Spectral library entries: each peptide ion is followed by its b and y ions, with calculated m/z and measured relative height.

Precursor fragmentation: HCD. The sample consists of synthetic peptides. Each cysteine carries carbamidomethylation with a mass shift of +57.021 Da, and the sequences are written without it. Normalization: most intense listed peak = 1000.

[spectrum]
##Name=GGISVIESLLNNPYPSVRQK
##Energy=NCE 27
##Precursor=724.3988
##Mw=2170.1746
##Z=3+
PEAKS
115.0502  5 (b2)
147.1128  21 (y1)
228.1343  141 (b3)
275.1714  7 (y2)
315.1663  164 (b4)
357.7165  47 (y6 2+)
414.2347  145 (b5)
431.2725  42 (y3)
439.2481  8 (y7 2+)
487.7745  37 (y8 2+)
527.3188  39 (b6)
544.7960  38 (y9 2+)
601.8174  90 (y10 2+)
617.3729  19 (y5)
656.3614  26 (b7)
658.3595  164 (y11 2+)
714.4257  263 (y6)
714.9016  117 (y12 2+)
743.3934  19 (b8)
758.4175  336 (y13 2+)
822.9388  531 (y14 2+)
856.4775  18 (b9)
877.4890  31 (y7)
879.4809  1000 (y15 2+)
929.0151  259 (y16 2+)
969.5615  8 (b10)
972.5311  503 (y17 2+)
974.5418  169 (y8)
1029.0731  14 (y18 2+)
1088.5847  45 (y9)
1197.6473  11 (b12)
1202.6277  43 (y10)
1315.7117  12 (y11)

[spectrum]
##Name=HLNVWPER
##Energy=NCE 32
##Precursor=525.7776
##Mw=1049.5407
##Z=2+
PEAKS
175.1190  131 (y1)
251.1503  564 (b2)
304.1616  7 (y2)
325.6741  3 (b5 2+)
365.1932  57 (b3)
401.2143  139 (y3)
457.2481  2 (y7 2+)
464.2616  85 (b4)
587.2936  189 (y4)
650.3409  47 (b5)
686.3621  156 (y5)
800.4050  1000 (y6)
876.4363  14 (b7)
913.4890  459 (y7)

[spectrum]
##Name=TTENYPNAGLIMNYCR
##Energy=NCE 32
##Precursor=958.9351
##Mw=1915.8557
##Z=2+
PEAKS
175.1190  29 (y1)
203.1026  96 (b2)
332.1452  31 (b3)
335.1496  58 (y2)
446.1881  116 (b4)
498.2129  30 (y3)
609.2515  156 (b5)
612.2559  95 (y4)
654.8130  88 (y11 2+)
743.2963  175 (y5)
856.3804  149 (y6)
969.4645  68 (y7)
1026.4860  210 (y8)
1097.5231  119 (y9)
1308.6188  1000 (y11)
1471.6820  55 (y12)
1585.7250  16 (y13)

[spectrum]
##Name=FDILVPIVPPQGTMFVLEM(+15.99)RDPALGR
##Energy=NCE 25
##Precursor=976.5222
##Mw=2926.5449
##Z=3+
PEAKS
175.1190  3 (y1)
263.1026  21 (b2)
376.1867  176 (b3)
489.2708  232 (b4)
513.3143  87 (y5)
588.3392  226 (b5)
685.3920  11 (b6)
798.4760  14 (b7)
897.5444  21 (b8)
967.4847  10 (y17 2+)
1016.0112  175 (y18 2+)
1065.5454  29 (y19 2+)
1122.0874  15 (y20 2+)
1170.6138  1000 (y21 2+)
1220.1479  40 (y22 2+)
1276.6901  7 (y23 2+)